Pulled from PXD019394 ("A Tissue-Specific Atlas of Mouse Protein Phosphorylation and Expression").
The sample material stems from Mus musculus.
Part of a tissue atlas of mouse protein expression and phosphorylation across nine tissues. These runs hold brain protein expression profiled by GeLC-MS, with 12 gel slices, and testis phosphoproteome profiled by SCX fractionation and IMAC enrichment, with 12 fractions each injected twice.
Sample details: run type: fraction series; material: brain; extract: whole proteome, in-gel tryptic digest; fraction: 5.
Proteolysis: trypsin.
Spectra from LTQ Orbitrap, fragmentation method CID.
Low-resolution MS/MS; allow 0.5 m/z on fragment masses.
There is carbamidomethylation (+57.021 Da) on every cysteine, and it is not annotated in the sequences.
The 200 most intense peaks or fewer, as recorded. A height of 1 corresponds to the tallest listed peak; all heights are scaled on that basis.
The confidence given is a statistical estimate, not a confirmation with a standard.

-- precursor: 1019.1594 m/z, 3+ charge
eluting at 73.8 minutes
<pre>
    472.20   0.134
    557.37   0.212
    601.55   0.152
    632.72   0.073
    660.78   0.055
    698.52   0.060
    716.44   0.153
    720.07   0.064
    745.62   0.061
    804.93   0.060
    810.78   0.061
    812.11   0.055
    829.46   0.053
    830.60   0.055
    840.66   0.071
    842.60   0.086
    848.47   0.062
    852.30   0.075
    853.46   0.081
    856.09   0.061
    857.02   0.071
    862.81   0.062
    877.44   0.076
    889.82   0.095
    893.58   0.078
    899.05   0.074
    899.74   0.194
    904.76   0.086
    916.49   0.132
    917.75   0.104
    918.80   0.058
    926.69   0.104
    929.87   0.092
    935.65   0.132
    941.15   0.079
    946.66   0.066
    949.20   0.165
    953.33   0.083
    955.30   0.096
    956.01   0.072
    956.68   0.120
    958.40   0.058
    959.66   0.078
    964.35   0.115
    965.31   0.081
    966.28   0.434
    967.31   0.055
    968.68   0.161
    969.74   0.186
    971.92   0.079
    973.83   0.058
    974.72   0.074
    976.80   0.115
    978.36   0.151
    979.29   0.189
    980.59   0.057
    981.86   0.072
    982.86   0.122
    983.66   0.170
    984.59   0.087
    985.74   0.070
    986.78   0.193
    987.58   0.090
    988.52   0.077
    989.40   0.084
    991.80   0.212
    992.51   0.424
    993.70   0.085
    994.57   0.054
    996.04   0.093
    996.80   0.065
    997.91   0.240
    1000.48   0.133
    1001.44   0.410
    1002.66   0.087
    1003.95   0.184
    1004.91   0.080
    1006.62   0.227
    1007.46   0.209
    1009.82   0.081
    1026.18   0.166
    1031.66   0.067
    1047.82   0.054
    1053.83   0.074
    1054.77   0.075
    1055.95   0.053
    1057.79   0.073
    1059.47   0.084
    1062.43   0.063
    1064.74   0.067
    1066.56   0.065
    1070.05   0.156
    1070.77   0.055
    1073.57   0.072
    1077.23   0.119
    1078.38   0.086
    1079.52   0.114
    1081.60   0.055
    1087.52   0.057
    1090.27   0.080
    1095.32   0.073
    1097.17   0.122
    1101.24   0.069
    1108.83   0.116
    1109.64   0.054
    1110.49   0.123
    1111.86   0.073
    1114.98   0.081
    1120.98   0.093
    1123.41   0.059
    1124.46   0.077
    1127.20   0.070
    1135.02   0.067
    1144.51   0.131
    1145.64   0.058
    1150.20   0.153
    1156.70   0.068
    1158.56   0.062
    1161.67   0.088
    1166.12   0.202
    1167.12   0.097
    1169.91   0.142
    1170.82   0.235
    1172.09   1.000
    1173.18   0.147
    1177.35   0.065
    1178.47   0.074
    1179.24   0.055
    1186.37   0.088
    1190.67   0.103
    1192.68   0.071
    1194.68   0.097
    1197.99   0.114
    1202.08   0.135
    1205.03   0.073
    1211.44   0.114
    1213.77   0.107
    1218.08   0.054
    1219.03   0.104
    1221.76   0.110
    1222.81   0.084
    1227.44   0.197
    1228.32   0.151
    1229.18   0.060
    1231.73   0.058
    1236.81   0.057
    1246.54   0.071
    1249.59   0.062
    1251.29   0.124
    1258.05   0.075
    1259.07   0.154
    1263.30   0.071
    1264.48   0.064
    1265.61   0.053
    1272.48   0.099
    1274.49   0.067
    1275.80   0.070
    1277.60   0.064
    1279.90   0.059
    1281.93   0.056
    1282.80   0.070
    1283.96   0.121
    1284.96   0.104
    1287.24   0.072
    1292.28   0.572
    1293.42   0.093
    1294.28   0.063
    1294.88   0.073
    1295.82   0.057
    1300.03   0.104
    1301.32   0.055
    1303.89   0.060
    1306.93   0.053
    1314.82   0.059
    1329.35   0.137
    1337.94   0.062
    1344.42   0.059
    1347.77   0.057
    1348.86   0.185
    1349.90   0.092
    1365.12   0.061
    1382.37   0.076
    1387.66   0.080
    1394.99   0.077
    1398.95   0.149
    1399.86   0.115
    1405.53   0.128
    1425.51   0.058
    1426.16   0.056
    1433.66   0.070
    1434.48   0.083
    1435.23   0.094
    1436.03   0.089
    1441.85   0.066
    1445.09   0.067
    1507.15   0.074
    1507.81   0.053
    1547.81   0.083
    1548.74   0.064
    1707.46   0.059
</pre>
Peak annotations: 472.20 y4, 716.44 y6, 829.46 y7, 916.49 y8, 1144.51 y10, 1387.66 y12, 1547.81 y13, 1110.49 b9, 899.74 b15++, 956.68 b16++, 1170.82 b20++, 1292.28 b22++, 1145.64 y10 iso1, 1548.74 y13 iso1
Best candidate: KYPN[+0.9840]KYESVIATLCENLDSLDEPEAR
Posterior probability: 0.40
Also possible: KYPNKYESVIATLCENLDSLDEPEAR as its M+1 isotope, 0.35; anything else, 0.25
Observed mass: 3054.456 Da